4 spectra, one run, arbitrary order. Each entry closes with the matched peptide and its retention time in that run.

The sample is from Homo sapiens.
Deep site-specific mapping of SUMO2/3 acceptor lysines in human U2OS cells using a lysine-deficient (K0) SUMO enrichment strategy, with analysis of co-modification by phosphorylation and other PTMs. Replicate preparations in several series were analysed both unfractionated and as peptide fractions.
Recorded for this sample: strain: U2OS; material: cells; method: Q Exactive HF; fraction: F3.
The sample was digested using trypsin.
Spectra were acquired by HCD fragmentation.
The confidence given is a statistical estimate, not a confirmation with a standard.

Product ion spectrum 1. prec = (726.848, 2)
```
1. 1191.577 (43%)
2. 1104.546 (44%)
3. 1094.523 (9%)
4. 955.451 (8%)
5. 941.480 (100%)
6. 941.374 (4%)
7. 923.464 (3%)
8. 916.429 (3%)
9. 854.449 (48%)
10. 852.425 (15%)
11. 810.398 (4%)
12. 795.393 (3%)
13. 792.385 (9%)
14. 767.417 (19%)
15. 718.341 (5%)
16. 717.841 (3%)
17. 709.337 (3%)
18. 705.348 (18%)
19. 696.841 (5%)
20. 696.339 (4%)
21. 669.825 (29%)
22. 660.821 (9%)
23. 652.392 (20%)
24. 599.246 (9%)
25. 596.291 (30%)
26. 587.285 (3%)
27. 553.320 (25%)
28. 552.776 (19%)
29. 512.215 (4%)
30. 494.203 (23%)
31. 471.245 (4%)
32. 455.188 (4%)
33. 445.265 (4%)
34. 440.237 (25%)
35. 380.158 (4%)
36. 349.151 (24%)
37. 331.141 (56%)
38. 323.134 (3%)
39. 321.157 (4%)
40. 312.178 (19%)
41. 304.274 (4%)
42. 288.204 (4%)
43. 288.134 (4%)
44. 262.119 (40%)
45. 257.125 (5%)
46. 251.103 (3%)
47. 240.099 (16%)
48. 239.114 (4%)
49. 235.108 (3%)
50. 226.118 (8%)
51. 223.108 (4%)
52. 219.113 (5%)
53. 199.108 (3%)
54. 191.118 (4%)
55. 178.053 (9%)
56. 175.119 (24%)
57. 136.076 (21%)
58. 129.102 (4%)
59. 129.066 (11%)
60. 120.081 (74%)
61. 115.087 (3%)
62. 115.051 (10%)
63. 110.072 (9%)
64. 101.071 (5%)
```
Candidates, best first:
1. (carb)-AFSYSSDVIQHR	confident, 99%
Ions assigned: y1 = 175.119; y2 = 312.178; y3 = 440.237; y4 = 553.320; y5 = 652.392; y6 = 767.417; y7 = 854.449; y8 = 941.480; y8^2+ = 471.245; y9 = 1104.546; y9^2+ = 552.776; y10 = 1191.577; y10^2+ = 596.291; y11^2+ = 669.825; b1 = 115.051; b2 = 262.119; b3 = 349.151; b4 = 512.215; b5 = 599.246; y8-18 = 923.464; y10-18^2+ = 587.285; y11-18^2+ = 660.821; b3-18 = 331.141; b4-18 = 494.203; a3 = 321.157; precursor-18^2+ = 717.841; precursor-17^2+ = 718.341; int(SY-28) = 223.108; int(FS) = 235.108; int(SY) = 251.103; imm. Q = 101.071; imm. H = 110.072; imm. F = 120.081; imm. Y = 136.076
RT: 47.2 min

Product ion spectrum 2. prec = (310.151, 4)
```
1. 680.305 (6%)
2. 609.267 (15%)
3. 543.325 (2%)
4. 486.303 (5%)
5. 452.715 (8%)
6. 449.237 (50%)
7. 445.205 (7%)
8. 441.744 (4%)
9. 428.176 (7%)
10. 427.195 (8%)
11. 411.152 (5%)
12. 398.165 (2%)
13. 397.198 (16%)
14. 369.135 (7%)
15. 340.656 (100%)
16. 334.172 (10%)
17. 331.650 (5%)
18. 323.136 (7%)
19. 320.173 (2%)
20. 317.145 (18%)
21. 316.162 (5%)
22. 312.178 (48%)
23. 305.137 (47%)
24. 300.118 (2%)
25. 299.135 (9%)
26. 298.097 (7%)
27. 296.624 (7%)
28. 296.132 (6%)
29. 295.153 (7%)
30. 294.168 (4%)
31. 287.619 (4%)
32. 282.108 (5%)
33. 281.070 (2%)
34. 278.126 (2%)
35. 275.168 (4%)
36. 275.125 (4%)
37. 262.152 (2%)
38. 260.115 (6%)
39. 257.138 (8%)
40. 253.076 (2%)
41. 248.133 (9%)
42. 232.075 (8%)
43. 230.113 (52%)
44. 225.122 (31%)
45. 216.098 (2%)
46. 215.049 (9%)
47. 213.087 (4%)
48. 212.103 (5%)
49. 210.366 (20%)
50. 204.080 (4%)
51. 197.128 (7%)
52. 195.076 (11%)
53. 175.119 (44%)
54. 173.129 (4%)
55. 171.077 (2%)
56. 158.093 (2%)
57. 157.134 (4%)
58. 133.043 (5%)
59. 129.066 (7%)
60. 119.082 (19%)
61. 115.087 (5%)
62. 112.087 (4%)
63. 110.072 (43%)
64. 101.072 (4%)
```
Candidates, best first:
1. TQSQLAC(cam)HHR	confident, 99%
Ions assigned: y1 = 175.119; y2 = 312.178; y3 = 449.237; y3^2+ = 225.122; y4 = 609.267; y4^2+ = 305.137; y5 = 680.305; y5^2+ = 340.656; y6^2+ = 397.198; b2 = 230.113; b3 = 317.145; b4 = 445.205; y1-17 = 158.093; y2-18 = 294.168; y2-17 = 295.153; y4-17^2+ = 296.624; y7-17^2+ = 452.715; b2-18 = 212.103; b2-17 = 213.087; b3-18 = 299.135; b3-17 = 300.118; b4-18 = 427.195; b4-17 = 428.176; int(AC(cam)-28) = 204.080; int(QS) = 216.098; int(AC(cam)) = 232.075; int(HH) = 275.125; int(C(cam)H) = 298.097; int(AC(cam)H) = 369.135; imm. Q = 101.072; imm. H = 110.072; imm. R-17 = 112.087; imm. C(cam) = 133.043
RT: 2.8 min

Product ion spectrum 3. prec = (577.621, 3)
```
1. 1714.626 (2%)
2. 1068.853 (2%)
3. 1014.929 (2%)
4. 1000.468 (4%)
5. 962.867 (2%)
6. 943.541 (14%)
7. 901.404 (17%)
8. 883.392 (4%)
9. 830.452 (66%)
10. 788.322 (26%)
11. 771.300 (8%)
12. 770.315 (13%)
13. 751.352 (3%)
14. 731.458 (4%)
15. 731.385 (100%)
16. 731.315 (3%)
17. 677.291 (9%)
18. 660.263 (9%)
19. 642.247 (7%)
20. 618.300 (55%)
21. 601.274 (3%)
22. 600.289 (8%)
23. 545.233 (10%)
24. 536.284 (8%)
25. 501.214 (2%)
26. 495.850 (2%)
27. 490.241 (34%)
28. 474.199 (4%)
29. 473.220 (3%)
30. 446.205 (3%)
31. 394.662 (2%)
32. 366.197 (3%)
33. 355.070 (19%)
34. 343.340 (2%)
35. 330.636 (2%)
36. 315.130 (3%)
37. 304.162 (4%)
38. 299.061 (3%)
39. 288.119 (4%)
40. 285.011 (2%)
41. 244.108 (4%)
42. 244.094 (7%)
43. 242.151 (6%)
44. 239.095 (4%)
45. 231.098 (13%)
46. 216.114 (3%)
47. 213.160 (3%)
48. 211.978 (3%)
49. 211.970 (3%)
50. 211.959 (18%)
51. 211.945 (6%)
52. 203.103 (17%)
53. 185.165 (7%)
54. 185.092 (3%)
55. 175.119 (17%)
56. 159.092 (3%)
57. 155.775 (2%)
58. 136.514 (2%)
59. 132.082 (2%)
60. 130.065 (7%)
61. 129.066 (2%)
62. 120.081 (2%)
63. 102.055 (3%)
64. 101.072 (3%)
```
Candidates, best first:
1. TEGWADQIVLQWER	confident, 99%
Ions assigned: y1 = 175.119; y2 = 304.162; y3 = 490.241; y4 = 618.300; y5 = 731.385; y5^2+ = 366.197; y6 = 830.452; y7 = 943.541; b2 = 231.098; b3 = 288.119; b4 = 474.199; b5 = 545.233; b6 = 660.263; b7 = 788.322; b8 = 901.404; b9 = 1000.468; y3-17 = 473.220; y4-18 = 600.289; y4-17 = 601.274; b6-18 = 642.247; b7-18 = 770.315; b7-17 = 771.300; b8-18 = 883.392; a2 = 203.103; a4 = 446.205; int(IV-28) = 185.165; int(IV) = 213.160; int(GW-28) = 216.114; int(QI) = 242.151; int(DQ) = 244.094; int(GW) = 244.108; int(ADQ) = 315.130; imm. Q = 101.072; imm. E = 102.055; imm. W = 159.092
RT: 67.0 min

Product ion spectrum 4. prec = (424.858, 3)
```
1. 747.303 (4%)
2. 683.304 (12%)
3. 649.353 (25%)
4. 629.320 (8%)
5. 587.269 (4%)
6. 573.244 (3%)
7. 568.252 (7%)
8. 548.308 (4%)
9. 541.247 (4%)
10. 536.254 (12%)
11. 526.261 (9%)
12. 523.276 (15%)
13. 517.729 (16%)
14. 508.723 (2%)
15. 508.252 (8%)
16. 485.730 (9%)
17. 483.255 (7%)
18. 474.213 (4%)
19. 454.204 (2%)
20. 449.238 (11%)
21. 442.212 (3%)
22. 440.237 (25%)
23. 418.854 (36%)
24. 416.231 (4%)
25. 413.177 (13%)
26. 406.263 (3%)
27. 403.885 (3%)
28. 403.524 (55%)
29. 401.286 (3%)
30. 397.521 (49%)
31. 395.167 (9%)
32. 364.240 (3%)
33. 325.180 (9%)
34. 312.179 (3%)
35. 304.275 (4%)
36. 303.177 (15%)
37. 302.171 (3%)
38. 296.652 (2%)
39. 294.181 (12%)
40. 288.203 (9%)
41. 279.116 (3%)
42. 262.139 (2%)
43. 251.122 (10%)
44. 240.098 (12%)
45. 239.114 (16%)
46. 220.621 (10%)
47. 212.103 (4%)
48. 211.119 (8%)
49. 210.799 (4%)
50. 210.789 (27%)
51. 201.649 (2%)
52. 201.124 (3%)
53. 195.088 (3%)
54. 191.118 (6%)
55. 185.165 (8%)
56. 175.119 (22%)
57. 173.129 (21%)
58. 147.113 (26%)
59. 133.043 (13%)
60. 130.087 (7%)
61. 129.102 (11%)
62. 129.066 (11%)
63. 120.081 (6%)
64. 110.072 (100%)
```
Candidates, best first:
1. HTSSLC(cam)M(ox)HQR	confident, 99%
Ions assigned: y1 = 175.119; y2 = 303.177; y3 = 440.237; y3^2+ = 220.621; y4 = 587.269; y5 = 747.303; y7^2+ = 474.213; y8^2+ = 517.729; y9^2+ = 568.252; b2 = 239.114; b4 = 413.177; b5 = 526.261; y4-64 = 523.276; y5-64 = 683.304; y7-64^2+ = 442.212; y8-64^2+ = 485.730; y8-18^2+ = 508.723; y9-64^2+ = 536.254; b4-18 = 395.167; b5-18 = 508.252; a2 = 211.119; precursor-64^3+ = 403.524; precursor-18^3+ = 418.854; int(SL-28) = 173.129; int(SL) = 201.124; imm. H = 110.072; imm. C(cam) = 133.043
RT: 2.7 min